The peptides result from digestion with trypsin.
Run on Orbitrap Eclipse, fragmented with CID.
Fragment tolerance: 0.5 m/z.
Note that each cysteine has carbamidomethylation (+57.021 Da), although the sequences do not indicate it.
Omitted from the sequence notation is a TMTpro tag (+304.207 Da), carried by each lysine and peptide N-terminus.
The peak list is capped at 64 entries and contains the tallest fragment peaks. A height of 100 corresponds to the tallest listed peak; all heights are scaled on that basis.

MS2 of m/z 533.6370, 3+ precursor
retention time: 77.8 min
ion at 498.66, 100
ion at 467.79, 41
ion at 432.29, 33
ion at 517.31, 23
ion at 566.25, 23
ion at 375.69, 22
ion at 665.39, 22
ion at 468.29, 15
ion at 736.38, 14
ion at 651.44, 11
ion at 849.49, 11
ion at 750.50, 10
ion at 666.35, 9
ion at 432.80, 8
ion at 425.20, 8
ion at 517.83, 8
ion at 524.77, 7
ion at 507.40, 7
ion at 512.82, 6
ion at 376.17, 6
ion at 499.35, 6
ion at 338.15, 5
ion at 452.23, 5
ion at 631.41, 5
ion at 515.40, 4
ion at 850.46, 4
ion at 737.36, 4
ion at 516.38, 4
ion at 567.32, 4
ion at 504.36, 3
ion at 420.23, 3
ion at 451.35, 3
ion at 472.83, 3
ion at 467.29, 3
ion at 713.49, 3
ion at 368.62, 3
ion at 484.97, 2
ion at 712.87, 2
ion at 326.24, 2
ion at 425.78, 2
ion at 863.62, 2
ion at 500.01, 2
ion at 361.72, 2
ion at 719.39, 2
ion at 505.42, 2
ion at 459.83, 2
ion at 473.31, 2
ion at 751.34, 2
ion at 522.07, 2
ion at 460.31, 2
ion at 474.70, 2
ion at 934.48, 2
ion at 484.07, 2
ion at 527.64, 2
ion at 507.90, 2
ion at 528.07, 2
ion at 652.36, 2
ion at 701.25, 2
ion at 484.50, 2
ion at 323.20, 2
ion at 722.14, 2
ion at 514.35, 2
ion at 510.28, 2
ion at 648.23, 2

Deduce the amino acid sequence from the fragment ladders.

The 3+ precursor at m/z 533.6370 corresponds to a neutral mass of 1597.889 Da.

Reading from the C-terminal end, the y series starts at water plus a proton (19.018):
y2 338.15: +319.13 = a gap that may be R + Y (this step gives no order)
y3 452.23: +114.08 = N
y4 566.25: +114.02 = N
y5 665.39: +99.14 = V
y6 736.38: +70.99 = A
y7 849.49: +113.11 = L/I
End of the y ladder to MH+: 749.41 = residues left unassigned

Starting from a proton (1.007), the b series reads from the N-terminus:
b1 376.17: +375.16 = A with the terminal +304.21
b2 504.36: +128.19 = Q
b3 651.44: +147.08 = F
b4 750.50: +99.06 = V
b5 863.62: +113.12 = L/I

What the steps support is AQFVLAVNN[gap 319.13]; they leave the rest open. Each L may be isoleucine.

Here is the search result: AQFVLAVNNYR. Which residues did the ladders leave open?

Gap 319.13 -> YR (319.164)
The whole peptide comes to 1597.890 Da, against 1597.889 measured.

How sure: secure
Fragment ions:
338.15: y2
452.23: y3
566.25: y4
665.39: y5
736.38: y6
849.49: y7
425.20: y7²⁺
376.17: b1
504.36: b2
651.44: b3
750.50: b4
375.69: b4²⁺
863.62: b5
432.29: b5²⁺
467.79: b6²⁺
517.31: b7²⁺
631.41: b9²⁺
712.87: b10²⁺
719.39: y6-NH3
567.32: y4+i
652.36: b3+i
666.35: y5+i
737.36: y6+i
751.34: b4+i
850.46: y7+i